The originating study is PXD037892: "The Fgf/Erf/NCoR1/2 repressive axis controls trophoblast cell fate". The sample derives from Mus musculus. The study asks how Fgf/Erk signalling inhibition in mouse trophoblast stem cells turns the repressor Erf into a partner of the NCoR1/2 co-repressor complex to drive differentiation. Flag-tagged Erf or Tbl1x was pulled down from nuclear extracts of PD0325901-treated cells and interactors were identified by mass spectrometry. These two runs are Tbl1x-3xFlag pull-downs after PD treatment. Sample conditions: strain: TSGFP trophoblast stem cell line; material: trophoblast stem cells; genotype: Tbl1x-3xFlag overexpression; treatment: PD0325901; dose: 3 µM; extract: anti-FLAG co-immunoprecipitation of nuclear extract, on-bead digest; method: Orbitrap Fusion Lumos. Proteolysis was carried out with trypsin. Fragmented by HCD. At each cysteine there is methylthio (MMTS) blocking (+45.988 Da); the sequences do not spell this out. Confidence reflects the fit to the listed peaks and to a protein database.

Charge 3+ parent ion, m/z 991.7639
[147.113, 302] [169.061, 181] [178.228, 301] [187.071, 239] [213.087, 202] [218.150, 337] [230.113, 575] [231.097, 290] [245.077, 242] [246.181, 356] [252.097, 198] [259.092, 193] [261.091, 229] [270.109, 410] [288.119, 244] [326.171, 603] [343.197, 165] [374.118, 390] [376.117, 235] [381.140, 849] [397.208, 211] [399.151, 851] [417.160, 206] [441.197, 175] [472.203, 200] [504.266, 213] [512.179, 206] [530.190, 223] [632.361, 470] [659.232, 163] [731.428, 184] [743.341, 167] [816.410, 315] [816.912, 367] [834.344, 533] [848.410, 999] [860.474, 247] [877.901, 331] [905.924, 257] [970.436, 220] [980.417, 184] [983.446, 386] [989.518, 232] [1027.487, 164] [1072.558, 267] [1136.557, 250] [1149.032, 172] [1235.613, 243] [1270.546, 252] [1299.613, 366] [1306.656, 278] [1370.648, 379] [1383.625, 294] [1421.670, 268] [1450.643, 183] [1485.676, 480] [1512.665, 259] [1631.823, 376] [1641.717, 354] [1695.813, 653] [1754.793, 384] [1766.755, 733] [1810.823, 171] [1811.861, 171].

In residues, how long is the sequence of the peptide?
25 residues.

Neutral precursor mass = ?
Mass (neutral) 2972.270 Da, computed as (m/z − 1.00728) × 3.

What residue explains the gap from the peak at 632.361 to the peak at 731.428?
The gap comes to 99.067. The residue that fits is valine (V), residue mass 99.068.

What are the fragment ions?
848.410: y14²⁺, 399.151: b4-H2O, 1695.813: y14, 326.171: internal-LDP, 1485.676: y12, 632.361: y5, 270.109: b3-H2O, 374.118: internal-EDE, 1370.648: y11, 1631.823: y14-CH4SO, 816.912: y14-CH4SO²⁺ 13C, 1299.613: y10, 246.181: y2, 816.410: y14-CH4SO²⁺, 147.113: y1, 231.097: internal-TE, 1306.656: y11-CH4SO, 1421.670: y12-CH4SO, 1072.558: y9-CH4SO, 905.924: y15²⁺, 1270.546: y21-NH3²⁺, 1136.557: y9, 860.474: y7, 288.119: b3, 1235.613: y10-CH4SO, 245.077: internal-ED, 187.071: b2, 376.117: internal-MED, 989.518: y8, 261.091: internal-EM, 530.190: b5-H2O, 970.436: parent-CH4SO³⁺, 504.266: y4, 397.208: internal-PLDA, 417.160: b4, 213.087: internal-DP, 259.092: internal-EE, 731.428: y6, 169.061: b2-H2O, 441.197: internal-DPLD, 1149.032: y19²⁺, 743.341: y12²⁺, 659.232: b6-H2O

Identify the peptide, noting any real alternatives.
EGTEMEDEELDPLDAYM[Oxidation]EEVKEEVK 99%

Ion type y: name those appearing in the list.
y1, y2, y4, y5, y6, y7, y8, y9, y10, y11, y12, y14, y15 and y19.

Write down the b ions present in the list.
b2, b3 and b4.

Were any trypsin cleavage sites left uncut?
No cut occurred after K21, so the count is 1.

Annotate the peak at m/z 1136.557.
The peak at m/z 1136.557 is the ion y9, which here means the last 9 residues (MEEVKEEVK), charge 1+.